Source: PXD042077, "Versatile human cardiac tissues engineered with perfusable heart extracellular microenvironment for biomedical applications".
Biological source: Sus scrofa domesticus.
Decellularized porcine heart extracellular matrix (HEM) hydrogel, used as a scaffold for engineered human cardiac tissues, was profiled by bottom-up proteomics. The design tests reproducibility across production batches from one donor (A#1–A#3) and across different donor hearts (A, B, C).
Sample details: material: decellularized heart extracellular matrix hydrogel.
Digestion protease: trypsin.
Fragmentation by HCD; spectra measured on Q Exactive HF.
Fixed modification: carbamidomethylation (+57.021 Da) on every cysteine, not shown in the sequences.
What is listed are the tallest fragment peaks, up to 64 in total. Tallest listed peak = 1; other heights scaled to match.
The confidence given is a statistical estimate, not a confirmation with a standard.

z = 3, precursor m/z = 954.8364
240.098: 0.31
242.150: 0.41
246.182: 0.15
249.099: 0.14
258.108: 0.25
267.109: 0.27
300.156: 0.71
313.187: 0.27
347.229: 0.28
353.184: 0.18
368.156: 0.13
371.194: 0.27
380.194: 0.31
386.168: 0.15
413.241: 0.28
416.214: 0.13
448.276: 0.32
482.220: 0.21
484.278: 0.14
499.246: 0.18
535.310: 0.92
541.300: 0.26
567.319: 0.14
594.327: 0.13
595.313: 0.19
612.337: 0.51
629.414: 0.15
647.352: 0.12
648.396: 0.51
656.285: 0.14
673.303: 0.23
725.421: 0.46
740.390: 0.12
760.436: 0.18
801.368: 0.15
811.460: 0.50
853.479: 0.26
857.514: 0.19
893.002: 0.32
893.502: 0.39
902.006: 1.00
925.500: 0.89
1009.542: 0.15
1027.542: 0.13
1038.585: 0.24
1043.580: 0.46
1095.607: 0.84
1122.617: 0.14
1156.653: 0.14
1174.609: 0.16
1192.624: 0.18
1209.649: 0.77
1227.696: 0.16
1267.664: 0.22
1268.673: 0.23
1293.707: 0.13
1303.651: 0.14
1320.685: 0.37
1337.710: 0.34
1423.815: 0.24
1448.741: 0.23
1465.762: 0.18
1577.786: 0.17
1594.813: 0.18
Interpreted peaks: 246.182 -> y2, 347.229 -> y3, 448.276 -> y4, 535.310 -> y5, 648.396 -> y6, 811.460 -> y7, 925.500 -> y8, 1038.585 -> y9, 1095.607 -> y10, 1209.649 -> y11, 1337.710 -> y12, 1465.762 -> y13, 1594.813 -> y14, 300.156 -> b3, 413.241 -> b4, 541.300 -> b5, 612.337 -> b6, 725.421 -> b7, 853.479 -> b8, 1027.542 -> b10, 1192.624 -> y11-NH3, 1320.685 -> y12-NH3, 1448.741 -> y13-NH3, 1577.786 -> y14-NH3, 594.327 -> b6-H2O, 595.313 -> b6-NH3, 1009.542 -> b10-H2O, 1122.617 -> b11-H2O, 240.098 -> internal QE-H2O, 242.150 -> internal LQ, 258.108 -> internal QE, 313.187 -> internal LQA, 353.184 -> internal ELQ-H2O, 368.156 -> internal QEQ-H2O, 371.194 -> internal ELQ, 386.168 -> internal QEQ, 416.214 -> internal LQSS
Leading candidate: LGELQALQSSLQEQQNGLNYLSTTVK
P(correct): 0.99
Alternative assignments: none found
Mods: none
Elemental formula: C123H204N34O44
Calculated mass: 2861.4771 Da
Error: +3.6 ppm
Backbone bonds with an ion: 20 of 25
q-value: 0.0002
Measured neutral mass: 2861.487 Da